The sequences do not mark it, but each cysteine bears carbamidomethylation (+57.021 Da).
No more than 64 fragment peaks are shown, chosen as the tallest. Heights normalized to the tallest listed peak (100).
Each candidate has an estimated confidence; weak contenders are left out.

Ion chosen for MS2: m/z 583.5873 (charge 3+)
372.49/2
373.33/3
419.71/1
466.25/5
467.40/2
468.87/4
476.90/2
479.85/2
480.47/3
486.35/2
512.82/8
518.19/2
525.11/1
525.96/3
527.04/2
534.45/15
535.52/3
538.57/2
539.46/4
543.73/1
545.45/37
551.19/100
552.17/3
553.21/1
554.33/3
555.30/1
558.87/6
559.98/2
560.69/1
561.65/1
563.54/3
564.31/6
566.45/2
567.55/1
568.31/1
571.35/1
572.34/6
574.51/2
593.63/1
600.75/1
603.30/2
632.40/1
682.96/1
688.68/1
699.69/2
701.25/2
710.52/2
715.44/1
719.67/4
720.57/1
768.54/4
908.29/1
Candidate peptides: {"VNHDDS(ph)EEEKLPTR": 0.98}
Mods: phosphorylation on S6; Elemental formula: C68H110N21O31P; Bonds covered: 4 of 13; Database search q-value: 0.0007; Precursor neutral mass: 1747.740 Da
Matched peaks:
372.49/2 <unknown>
373.33/3 <y3>
419.71/1 <unknown>
466.25/5 <b4>
467.40/2 <b4 13C>
468.87/4 <unknown>
476.90/2 <unknown>
479.85/2 <unknown>
480.47/3 <unknown>
486.35/2 <y4>
512.82/8 <y12^3+>
518.19/2 <unknown>
525.11/1 <unknown>
525.96/3 <unknown>
527.04/2 <unknown>
534.45/15 <unknown>
535.52/3 <unknown>
538.57/2 <unknown>
539.46/4 <unknown>
543.73/1 <unknown>
545.45/37 <unknown>
551.19/100 <prec-H3PO4^3+>
552.17/3 <unknown>
553.21/1 <unknown>
554.33/3 <unknown>
555.30/1 <unknown>
558.87/6 <unknown>
559.98/2 <unknown>
560.69/1 <unknown>
561.65/1 <unknown>
563.54/3 <unknown>
564.31/6 <b5-NH3>
566.45/2 <unknown>
567.55/1 <unknown>
568.31/1 <unknown>
571.35/1 <unknown>
572.34/6 <unknown>
574.51/2 <unknown>
593.63/1 <unknown>
600.75/1 <unknown>
603.30/2 <unknown>
632.40/1 <unknown>
682.96/1 <unknown>
688.68/1 <unknown>
699.69/2 <unknown>
701.25/2 <unknown>
710.52/2 <unknown>
715.44/1 <unknown>
719.67/4 <unknown>
720.57/1 <unknown>
768.54/4 <y12^2+>
908.29/1 <unknown>

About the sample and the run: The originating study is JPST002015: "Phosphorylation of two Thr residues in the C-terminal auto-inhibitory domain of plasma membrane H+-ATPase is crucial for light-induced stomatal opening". The sample was taken from Arabidopsis thaliana. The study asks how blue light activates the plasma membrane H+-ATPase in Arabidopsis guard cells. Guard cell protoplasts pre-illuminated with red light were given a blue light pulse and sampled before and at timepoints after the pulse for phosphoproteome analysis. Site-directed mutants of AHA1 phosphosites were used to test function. Sample details: material: guard cell protoplasts; extract: phosphopeptides (HAMMOC enrichment). Digested with trypsin. Note that the instrument was LTQ Orbitrap. Expect fragment mass errors of up to 0.5 m/z.